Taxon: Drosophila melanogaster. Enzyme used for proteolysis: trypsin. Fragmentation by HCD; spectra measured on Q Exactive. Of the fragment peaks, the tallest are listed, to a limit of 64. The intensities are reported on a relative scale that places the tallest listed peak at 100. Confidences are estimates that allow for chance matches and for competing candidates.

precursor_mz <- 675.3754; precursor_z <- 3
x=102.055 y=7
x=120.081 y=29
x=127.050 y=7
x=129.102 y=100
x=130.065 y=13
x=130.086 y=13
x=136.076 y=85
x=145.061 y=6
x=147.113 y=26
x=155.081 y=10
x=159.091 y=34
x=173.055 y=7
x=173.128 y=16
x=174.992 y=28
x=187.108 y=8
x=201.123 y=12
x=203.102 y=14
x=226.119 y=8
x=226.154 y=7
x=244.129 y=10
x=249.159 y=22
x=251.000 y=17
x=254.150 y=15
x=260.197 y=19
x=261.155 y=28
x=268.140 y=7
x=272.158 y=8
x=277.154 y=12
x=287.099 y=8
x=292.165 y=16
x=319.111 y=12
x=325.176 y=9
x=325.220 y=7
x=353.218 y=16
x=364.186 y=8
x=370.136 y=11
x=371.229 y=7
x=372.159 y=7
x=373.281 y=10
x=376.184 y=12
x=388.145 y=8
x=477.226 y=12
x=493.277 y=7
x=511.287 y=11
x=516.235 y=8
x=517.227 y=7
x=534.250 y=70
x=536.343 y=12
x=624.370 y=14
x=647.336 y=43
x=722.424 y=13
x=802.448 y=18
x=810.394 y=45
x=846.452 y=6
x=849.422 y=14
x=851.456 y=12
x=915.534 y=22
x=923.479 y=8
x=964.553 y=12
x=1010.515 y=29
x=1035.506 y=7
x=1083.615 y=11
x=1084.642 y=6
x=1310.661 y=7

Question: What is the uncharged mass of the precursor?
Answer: With 1.00728 as the proton mass, (m/z − 1.00728) × 3 = 2023.104 Da.

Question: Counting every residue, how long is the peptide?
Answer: The peptide is 19 residues long.

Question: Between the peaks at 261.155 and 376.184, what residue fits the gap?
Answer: The gap equals 115.029 and corresponds to aspartate (D), which has a residue mass of 115.027.

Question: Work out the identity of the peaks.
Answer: y(1) = 147.113, y(2) = 261.155, y(3) = 376.184, y(4) = 477.226, y(5) = 534.250, y(6) = 647.336, y(7) = 810.394, y(8) = 923.479, y(9) = 1010.515, b(2) = 292.165, b(8) = 802.448, b(9) = 915.534, y(1)-H2O = 129.102, y(1)-NH3 = 130.086, y(2)-NH3 = 244.129, y(5)-H2O = 516.235, y(5)-NH3 = 517.227, b(11)-H2O = 1083.615, internal PG = 155.081, internal SL-CO = 173.128, internal VS = 187.108, internal SL = 201.123, internal KP = 226.154, internal LY-CO = 249.159, internal PGV = 254.150, internal SAL = 272.158, internal LY = 277.154, internal PGVV = 353.218, internal SLY = 364.186, internal VSAL = 371.229, internal GTDN = 388.145, internal PGVVSA = 511.287, Imm-Y = 136.076

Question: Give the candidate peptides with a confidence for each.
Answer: YKPGVVSALVSLYLGTDNK (very high, 99%)

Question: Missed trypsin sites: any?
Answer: It has none.